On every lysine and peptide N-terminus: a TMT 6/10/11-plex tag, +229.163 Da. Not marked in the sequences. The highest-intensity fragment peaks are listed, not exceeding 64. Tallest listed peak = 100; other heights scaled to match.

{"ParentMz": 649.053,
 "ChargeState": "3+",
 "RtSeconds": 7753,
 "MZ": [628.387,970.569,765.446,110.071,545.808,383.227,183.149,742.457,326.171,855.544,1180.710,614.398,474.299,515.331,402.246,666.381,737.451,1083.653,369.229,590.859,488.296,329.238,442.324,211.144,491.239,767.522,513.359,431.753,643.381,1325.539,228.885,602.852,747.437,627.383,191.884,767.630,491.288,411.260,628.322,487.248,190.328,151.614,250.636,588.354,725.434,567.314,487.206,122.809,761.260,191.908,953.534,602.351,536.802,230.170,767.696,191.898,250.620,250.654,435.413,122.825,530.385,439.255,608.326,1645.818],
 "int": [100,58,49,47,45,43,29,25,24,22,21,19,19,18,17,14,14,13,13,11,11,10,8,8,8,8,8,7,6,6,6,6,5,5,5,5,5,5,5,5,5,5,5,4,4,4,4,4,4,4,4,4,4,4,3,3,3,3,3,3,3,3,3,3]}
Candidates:
1. VIADHPIDIQVLGIGR (confidence 99%)
Calculated monoisotopic mass: 1944.1359 Da | Cleavages seen: 12 of 15 | Organism: Lacticaseibacillus rhamnosus | Observed mass: 1944.137 Da | Stretches of unproven order: G13-R16
Explained peaks: 402.246 [y4] | 515.331 [y5] | 614.398 [y6] | 742.457 [y7] | 855.544 [y8] | 970.569 [y9] | 1083.653 [y10] | 1180.710 [y11] | 590.859 [y11^2] | 329.238 [b1] | 442.324 [b2] | 513.359 [b3] | 628.387 [b4] | 765.446 [b5] | 383.227 [b5^2] | 431.753 [b6^2] | 488.296 [b7^2] | 545.808 [b8^2] | 602.351 [b9^2] | 666.381 [b10^2] | 725.434 [y7-NH3] | 953.534 [y9-NH3] | 747.437 [b5-H2O] | 536.802 [b8-H2O^2] | 737.451 [a5] | 643.381 [precursor-NH3^3] | 183.149 [PI-CO internal] | 211.144 [PI internal] | 326.171 [PID internal] | 439.255 [PIDI internal] | 567.314 [PIDIQ internal] | 110.071 [imm(H)] | 230.170 [cleaved tag] | 602.852 [b9^2 M+1]

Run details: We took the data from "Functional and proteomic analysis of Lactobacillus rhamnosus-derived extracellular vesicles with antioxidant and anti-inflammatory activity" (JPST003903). The biological source of the sample is Lacticaseibacillus rhamnosus. Proteolysis: trypsin. Fragmentation was carried out by HCD.